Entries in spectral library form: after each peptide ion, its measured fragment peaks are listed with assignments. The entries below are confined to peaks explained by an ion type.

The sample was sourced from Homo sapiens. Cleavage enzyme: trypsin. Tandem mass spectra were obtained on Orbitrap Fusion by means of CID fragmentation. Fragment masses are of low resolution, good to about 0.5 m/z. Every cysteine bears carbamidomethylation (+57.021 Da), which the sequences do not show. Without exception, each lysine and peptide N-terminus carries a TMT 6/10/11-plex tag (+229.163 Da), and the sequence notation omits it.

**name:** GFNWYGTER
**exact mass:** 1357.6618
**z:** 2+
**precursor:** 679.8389
Mass  int  Annotation
1185.3  13  b8 M+1
1184.3  50  b8
1055.6  26  b7
925.2  14  y7
908.3  9  y7-NH3
897.5  62  b5
811.3  17  y6
734.3  47  b4
671.1  100  p-H2O²⁺
625.2  22  y5
549.5  9  b3 M+1
548.4  33  b3
520.4  9  a3
462.3  11  y4
445.3  12  y4-NH3
434.3  14  b2
//
Est. probability: 99%

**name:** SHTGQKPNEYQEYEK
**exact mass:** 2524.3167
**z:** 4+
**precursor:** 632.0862
Mass  int  Annotation
1105.2  3  y14²⁺
929.4  5  b12²⁺
865.0  5  b11²⁺
801.2  6  b10²⁺
798.6  1  y4 M+1
797.4  4  y4
717.6  11  b14³⁺
714.9  2  y9²⁺
674.6  13  b13³⁺
669.3  3  y3 M+1
668.4  8  y3
620.4  29  b12³⁺
612.4  3  b4
600.6  100  y7-H2O²⁺ or y7-NH3²⁺
577.1  17  b11³⁺
549.6  10  b6²⁺
534.6  8  b10³⁺
506.3  2  y2 M+1
505.3  7  y2
454.2  3  b2
377.3  2  y1 M+1
376.3  8  y1
358.2  2  y1-H2O
//
Est. probability: 99%